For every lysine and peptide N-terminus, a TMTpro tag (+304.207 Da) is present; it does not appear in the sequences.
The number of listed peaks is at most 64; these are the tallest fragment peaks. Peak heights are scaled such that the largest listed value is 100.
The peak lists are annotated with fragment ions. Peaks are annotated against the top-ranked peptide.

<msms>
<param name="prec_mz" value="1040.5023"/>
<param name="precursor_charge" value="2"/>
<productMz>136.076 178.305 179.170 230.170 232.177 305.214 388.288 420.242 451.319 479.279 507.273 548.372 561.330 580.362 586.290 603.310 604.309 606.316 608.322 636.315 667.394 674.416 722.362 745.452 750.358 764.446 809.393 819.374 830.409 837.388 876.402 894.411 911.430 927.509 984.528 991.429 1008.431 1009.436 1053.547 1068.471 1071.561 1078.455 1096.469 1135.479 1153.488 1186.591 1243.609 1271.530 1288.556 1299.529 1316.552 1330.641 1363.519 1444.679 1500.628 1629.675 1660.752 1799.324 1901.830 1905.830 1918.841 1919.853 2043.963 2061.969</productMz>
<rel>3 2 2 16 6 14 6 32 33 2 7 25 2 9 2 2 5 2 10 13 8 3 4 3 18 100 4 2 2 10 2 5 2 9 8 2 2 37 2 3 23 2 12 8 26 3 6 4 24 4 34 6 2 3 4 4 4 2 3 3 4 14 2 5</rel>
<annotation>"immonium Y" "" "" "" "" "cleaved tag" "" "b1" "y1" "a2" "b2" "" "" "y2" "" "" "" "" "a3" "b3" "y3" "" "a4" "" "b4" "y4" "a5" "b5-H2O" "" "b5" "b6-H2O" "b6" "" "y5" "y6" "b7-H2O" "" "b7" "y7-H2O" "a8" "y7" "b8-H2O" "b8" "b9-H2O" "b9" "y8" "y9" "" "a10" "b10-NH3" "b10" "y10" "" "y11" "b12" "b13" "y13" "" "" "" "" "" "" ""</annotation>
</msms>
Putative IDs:
  DSENSGDSGYPSEK (prob. 0.99)
PTMs: only the fixed ones; Precursor error: +0.5 ppm; Intensity explained: 81%; Bond coverage: 13 of 13; From protein: Eukaryotic elongation factor 2 kinase (Eef2k, O08796); Position in protein: 433-446; Observed mass: 2078.990 Da

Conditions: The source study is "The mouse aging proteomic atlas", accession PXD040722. Taxon: Mus musculus. Proteolytic enzyme: trypsin. Instrument: Orbitrap Fusion Lumos.